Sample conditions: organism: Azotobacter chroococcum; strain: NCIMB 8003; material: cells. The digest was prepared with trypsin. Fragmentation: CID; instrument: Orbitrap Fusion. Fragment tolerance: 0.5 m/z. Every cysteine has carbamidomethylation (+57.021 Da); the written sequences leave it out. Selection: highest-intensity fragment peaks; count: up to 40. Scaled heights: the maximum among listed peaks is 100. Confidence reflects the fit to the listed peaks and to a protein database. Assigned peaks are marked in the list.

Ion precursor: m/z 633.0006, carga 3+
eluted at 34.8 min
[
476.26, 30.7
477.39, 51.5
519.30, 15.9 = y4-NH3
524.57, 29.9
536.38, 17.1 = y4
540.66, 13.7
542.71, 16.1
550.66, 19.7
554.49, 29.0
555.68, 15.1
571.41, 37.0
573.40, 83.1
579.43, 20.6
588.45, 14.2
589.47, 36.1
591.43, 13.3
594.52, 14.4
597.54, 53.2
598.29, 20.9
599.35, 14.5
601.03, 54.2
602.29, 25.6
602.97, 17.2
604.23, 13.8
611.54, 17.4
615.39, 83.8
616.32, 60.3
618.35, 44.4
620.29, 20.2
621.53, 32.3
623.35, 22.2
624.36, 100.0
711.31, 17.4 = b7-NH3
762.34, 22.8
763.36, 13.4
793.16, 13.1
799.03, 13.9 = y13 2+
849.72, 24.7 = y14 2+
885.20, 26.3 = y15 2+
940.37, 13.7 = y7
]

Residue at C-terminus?
The residue is lysine (K).

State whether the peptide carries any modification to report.
Modifications to report: none.

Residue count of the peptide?
16 residues long.

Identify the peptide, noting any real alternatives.
* KATPAQMQTFQENFKK (prob. 99%)